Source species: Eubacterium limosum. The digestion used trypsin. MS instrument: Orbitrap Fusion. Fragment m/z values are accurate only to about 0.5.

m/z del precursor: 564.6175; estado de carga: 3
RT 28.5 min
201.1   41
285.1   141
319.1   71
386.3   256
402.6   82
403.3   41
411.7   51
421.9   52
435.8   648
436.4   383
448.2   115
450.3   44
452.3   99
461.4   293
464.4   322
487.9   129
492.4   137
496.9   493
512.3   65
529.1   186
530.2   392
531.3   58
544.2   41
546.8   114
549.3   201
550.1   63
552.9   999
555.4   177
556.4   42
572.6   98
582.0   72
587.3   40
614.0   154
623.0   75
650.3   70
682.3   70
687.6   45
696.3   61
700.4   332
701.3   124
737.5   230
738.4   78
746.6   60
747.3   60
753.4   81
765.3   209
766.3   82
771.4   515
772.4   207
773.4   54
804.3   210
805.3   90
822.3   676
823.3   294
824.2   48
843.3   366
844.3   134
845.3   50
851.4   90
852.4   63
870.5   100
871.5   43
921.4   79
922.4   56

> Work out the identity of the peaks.
m/z 319.1: y3
m/z 448.2: y4
m/z 549.3: y5
m/z 650.3: y6
m/z 765.3: y7
m/z 822.3: y8
m/z 411.7: y8 2+
m/z 921.4: y9
m/z 461.4: y9 2+
m/z 496.9: y10 2+
m/z 582.0: y12 2+
m/z 201.1: b2
m/z 530.2: b5
m/z 587.3: b6
m/z 700.4: b7
m/z 771.4: b8
m/z 386.3: b8 2+
m/z 870.5: b9
m/z 435.8: b9 2+
m/z 464.4: b10 2+
m/z 623.0: b13 2+
m/z 747.3: y7-H2O
m/z 804.3: y8-H2O
m/z 402.6: y8-H2O 2+
m/z 452.3: y9-H2O 2+
m/z 487.9: y10-H2O 2+
m/z 737.5: y15-H2O 2+
m/z 512.3: b5-H2O
m/z 682.3: b7-H2O
m/z 753.4: b8-H2O
m/z 614.0: b13-H2O 2+
m/z 531.3: b5 isotope
m/z 550.1: y5 isotope
m/z 701.3: b7 isotope
m/z 766.3: y7 isotope
m/z 772.4: b8 isotope
m/z 805.3: y8-H2O isotope
m/z 823.3: y8 isotope
m/z 871.5: b9 isotope
m/z 922.4: y9 isotope

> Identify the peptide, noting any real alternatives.
VTDTLGLAVGDTTEDGK 0.99

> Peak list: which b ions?
b2, b5, b6, b7, b8, b9, b10 and b13.

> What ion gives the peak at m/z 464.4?
m/z 464.4 is due to b10 2+, that is, the first 10 residues (VTDTLGLAVG), charge 2+.